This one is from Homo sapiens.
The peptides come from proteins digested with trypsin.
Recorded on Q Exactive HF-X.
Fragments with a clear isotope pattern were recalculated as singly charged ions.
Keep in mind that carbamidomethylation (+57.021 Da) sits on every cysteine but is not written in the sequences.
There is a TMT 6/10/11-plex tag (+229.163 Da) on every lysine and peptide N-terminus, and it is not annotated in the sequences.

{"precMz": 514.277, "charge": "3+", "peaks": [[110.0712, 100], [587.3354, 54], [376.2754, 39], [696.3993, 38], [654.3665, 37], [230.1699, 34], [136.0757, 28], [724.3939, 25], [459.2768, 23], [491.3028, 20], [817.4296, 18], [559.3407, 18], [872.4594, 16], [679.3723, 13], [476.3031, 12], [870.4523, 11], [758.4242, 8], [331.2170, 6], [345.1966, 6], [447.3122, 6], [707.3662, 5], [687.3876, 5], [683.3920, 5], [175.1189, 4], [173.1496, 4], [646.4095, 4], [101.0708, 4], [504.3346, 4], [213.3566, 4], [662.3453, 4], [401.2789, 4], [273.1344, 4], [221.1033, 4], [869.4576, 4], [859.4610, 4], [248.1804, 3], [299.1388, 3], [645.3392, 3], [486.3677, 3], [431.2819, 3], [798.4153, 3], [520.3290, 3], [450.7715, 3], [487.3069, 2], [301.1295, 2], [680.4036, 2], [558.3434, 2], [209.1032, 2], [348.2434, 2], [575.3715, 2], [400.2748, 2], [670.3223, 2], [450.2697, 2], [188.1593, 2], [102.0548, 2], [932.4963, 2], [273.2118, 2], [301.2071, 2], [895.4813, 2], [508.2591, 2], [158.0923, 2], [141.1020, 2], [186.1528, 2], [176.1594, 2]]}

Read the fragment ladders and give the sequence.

The precursor at m/z 514.277, charge 3+, has a neutral mass of 1539.809 Da.

y series, reading in from the C-terminus, initial value water plus a proton (19.018):
y1 376.2754: +357.2576 = K(+229.16)
y2 491.3028: +115.0274 = D
y3 654.3665: +163.0637 = Y
y4 817.4296: +163.0631 = Y
Gap from the last y ion to MH+: 723.39 = an open gap

Here is the b series, read from the N-terminus and starting from a proton (1.007):
b1 331.2170: +330.2097 = T with the terminal +229.16
b2 459.2768: +128.0598 = Q
b3 587.3354: +128.0586 = Q
b4 724.3939: +137.0585 = H

Peptide: TQQHYYDK | calculated mass: 1539.809 Da.

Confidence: 99%
Labelled peaks: 110.0712 (H immonium), 587.3354 (b3), 376.2754 (y1), 696.3993 (a4), 654.3665 (y3), 230.1699 (cleaved tag), 136.0757 (Y immonium), 724.3939 (b4), 459.2768 (b2), 491.3028 (y2), 817.4296 (y4), 559.3407 (a3), 331.2170 (b1), 707.3662 (b4-NH3), 101.0708 (Q immonium), 273.1344 (HY-CO internal), 431.2819 (a2), 301.1295 (HY internal)